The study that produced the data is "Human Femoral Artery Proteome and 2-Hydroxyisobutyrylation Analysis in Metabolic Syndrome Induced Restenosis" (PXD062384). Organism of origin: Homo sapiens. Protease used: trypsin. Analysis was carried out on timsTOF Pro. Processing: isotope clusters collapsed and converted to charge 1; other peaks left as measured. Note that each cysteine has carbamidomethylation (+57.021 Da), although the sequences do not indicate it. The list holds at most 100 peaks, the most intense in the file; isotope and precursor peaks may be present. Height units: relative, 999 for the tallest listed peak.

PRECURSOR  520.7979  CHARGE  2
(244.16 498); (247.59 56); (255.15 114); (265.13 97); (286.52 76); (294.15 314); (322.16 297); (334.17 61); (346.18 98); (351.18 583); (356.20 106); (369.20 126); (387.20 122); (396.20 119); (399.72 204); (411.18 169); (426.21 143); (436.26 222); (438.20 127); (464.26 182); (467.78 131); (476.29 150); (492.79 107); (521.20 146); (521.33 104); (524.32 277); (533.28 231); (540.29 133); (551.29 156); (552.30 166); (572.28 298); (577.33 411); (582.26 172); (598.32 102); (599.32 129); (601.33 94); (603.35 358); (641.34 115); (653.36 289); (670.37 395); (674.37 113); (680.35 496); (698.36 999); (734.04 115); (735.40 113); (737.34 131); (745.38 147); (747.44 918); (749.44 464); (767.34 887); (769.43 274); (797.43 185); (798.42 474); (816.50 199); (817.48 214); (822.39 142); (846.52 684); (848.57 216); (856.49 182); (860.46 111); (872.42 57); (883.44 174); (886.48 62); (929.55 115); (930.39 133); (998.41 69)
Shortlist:
1. GHVGISFVPK (0.99)
PTMs: none
Precursor mass error: -0.2 ppm
Share of listed intensity explained: 41%
Backbone bonds with an ion: 7 of 9
Precursor neutral mass: 1039.581 Da
Peptide ends: one end was not made by the enzyme
Ions assigned: {"244.16": "y2", "294.15": "b3", "351.18": "b4", "464.26": "b5", "533.28": "b6-H2O", "551.29": "b6", "577.33": "y5", "670.37": "a7", "680.35": "b7-H2O", "698.36": "b7", "747.44": "y7", "769.43": "a8", "797.43": "b8", "846.52": "y8"}